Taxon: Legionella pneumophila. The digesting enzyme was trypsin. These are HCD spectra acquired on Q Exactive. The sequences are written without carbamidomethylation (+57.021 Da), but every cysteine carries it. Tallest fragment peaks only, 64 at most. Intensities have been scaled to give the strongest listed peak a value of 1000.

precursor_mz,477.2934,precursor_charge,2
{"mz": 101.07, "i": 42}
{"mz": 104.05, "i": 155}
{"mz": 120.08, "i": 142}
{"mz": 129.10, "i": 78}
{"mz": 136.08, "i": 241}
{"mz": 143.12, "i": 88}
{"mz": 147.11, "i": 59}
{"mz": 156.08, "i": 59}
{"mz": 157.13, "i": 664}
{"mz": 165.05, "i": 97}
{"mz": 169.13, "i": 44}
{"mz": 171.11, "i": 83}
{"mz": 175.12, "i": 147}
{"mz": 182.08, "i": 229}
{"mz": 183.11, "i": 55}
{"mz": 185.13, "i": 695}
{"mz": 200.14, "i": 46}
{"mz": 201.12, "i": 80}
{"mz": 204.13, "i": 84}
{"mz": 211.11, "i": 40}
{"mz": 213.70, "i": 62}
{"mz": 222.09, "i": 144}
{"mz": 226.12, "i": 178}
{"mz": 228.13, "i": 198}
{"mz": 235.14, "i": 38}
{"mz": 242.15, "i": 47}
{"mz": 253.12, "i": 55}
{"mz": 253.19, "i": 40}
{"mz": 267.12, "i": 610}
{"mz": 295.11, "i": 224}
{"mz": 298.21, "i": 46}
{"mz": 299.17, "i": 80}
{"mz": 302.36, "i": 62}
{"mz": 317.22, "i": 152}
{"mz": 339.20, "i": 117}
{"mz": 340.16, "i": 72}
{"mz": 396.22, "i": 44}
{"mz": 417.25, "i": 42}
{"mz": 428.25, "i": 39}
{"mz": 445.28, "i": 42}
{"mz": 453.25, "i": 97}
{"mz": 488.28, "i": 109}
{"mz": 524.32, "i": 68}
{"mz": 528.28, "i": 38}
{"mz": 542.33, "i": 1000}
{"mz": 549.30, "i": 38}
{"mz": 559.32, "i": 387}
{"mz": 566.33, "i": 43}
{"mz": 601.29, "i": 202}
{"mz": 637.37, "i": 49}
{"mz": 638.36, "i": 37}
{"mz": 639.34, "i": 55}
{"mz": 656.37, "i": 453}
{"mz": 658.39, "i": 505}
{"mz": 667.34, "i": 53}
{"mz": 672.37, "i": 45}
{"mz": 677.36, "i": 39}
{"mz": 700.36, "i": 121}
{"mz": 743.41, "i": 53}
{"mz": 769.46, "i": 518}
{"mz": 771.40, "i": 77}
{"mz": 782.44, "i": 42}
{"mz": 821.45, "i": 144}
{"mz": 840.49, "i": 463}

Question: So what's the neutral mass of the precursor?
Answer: 952.572 Da [(m/z − 1.00728) × 2].

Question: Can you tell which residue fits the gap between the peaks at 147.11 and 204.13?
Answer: With a residue mass of 57.02, glycine (G) matches the gap of 57.02.

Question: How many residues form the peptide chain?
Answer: Length: 9 residues.

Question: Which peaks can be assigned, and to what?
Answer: 147.11 is y1 +K, 204.13 is y2 +G, 317.22 is y3 +L, 445.28 is y4 +Q, 542.33 is y5 +P, 656.37 is y6 +N, 769.46 is y7 +I, 840.49 is y8 +A, 185.13 is b2 +IA, 298.21 is b3 +I, 637.37 is b6 +NPQ, 129.10 is y1-H2O, 428.25 is y4-NH3, 639.34 is y6-NH3, 157.13 is a2, 143.12 is int. LG-CO, 171.11 is int. LG, 200.14 is int. IN-CO, 226.12 is int. PQ, 228.13 is int. IN, 242.15 is int. QL, 299.17 is int. AIN, 339.20 is int. PQL, 340.16 is int. NPQ, 396.22 is int. AINP, 453.25 is int. INPQ, 101.07 is imm(Q)

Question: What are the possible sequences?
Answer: IAINPQLGK
Confidence in the match: 0.99

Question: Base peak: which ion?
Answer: The annotation at m/z 542.33 is y5, which stands for the last 5 residues (PQLGK), charge 1+.

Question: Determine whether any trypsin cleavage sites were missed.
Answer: No missed cleavages.

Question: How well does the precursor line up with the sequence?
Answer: Calculated m/z 477.2926 implies an error of +1.8 ppm.

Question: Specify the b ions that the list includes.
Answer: b2, b3 and b6.